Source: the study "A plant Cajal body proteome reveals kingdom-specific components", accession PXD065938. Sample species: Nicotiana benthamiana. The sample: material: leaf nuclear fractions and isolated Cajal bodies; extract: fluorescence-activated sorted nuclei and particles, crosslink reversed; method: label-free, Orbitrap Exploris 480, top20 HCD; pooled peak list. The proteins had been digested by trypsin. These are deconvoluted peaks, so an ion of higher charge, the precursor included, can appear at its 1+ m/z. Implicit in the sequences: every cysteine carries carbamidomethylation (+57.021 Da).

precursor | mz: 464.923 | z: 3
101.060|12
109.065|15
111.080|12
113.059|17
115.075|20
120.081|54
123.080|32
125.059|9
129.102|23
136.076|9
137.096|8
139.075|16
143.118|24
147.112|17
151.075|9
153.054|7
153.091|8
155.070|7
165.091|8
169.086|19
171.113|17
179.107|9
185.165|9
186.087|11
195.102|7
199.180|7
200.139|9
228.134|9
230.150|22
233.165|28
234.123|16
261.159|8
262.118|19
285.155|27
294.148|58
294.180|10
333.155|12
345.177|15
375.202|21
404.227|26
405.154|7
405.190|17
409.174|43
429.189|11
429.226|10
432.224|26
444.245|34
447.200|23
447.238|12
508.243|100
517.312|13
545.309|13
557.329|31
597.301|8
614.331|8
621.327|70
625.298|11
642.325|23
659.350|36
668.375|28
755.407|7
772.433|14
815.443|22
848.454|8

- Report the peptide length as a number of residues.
  It has 12 residues.

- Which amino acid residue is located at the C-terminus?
  Lysine, written K.

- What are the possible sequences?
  {"VANFLNILVDM[Oxidation]K": "99%"}

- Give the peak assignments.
  147.112 = y1+; 294.148 = y2+; 409.174 = y3+; 508.243 = y4+; 621.327 = y5+; 848.454 = y7+; 171.113 = b2+; 285.155 = b3+; 432.224 = b4+; 545.309 = b5+; 659.350 = b6+; 772.433 = b7+; 129.102 = y1-H2O+; 230.150 = y2-CH4SO+; 345.177 = y3-CH4SO+; 444.245 = y4-CH4SO+; 557.329 = y5-CH4SO+; 642.325 = b6-NH3+; 755.407 = b7-NH3+; 143.118 = a2+; 404.227 = a4+; 517.312 = a5+; 186.087 = internal-AN; 200.139 = internal-LN-CO; 228.134 = internal-LN; 233.165 = internal-FL-CO; 234.123 = internal-NF-CO; 261.159 = internal-FL; 262.118 = internal-NF; 333.155 = internal-ANF; 375.202 = internal-NFL; 120.081 = imm F